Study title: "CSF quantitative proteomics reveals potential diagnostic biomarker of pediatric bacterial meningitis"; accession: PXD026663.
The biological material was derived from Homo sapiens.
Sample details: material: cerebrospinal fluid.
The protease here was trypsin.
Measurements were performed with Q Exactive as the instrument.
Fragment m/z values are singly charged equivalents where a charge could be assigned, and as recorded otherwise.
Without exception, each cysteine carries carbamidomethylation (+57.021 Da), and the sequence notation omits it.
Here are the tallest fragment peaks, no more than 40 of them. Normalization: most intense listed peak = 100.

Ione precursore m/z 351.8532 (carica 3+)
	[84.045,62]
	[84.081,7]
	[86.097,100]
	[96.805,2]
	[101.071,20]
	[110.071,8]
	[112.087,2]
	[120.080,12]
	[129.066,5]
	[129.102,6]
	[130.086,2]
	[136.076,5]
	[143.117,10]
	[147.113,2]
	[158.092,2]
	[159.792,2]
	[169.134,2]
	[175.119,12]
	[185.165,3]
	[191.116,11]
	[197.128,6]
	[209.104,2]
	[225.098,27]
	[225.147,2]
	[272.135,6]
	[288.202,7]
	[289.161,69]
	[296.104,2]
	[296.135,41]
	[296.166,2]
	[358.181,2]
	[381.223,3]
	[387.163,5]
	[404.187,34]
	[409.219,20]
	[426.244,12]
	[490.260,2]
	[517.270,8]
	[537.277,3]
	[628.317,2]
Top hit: SHALQLN(+0.98)NR, strong
PTMs: deamidation on N7; Molecular formula: C43H72N16O15; Monoisotopic mass: 1052.5363 Da; Precursor error: +1.4 ppm; Share of listed intensity explained: 80%; Backbone bonds with an ion: 7 of 8; Observed mass: 1052.538 Da; Residues whose order the peaks leave open: S1-H2
Peak labels:
	[84.045,62] "imm Q-NH3"
	[84.081,7] "n/a"
	[86.097,100] "imm L/I"
	[96.805,2] "n/a"
	[101.071,20] "imm Q"
	[110.071,8] "imm H"
	[112.087,2] "imm R-NH3"
	[120.080,12] "n/a"
	[129.066,5] "n/a"
	[129.102,6] "n/a"
	[130.086,2] "n/a"
	[136.076,5] "n/a"
	[143.117,10] "n/a"
	[147.113,2] "n/a"
	[158.092,2] "y1-NH3"
	[159.792,2] "n/a"
	[169.134,2] "n/a"
	[175.119,12] "y1"
	[185.165,3] "n/a"
	[191.116,11] "n/a"
	[197.128,6] "n/a"
	[209.104,2] "HA internal"
	[225.098,27] "b2"
	[225.147,2] "n/a"
	[272.135,6] "y2-NH3"
	[288.202,7] "n/a"
	[289.161,69] "y2"
	[296.104,2] "n/a"
	[296.135,41] "b3"
	[296.166,2] "n/a"
	[358.181,2] "n/a"
	[381.223,3] "a4"
	[387.163,5] "y3-NH3"
	[404.187,34] "y3"
	[409.219,20] "b4"
	[426.244,12] "n/a"
	[490.260,2] "n/a"
	[517.270,8] "y4"
	[537.277,3] "b5"
	[628.317,2] "n/a"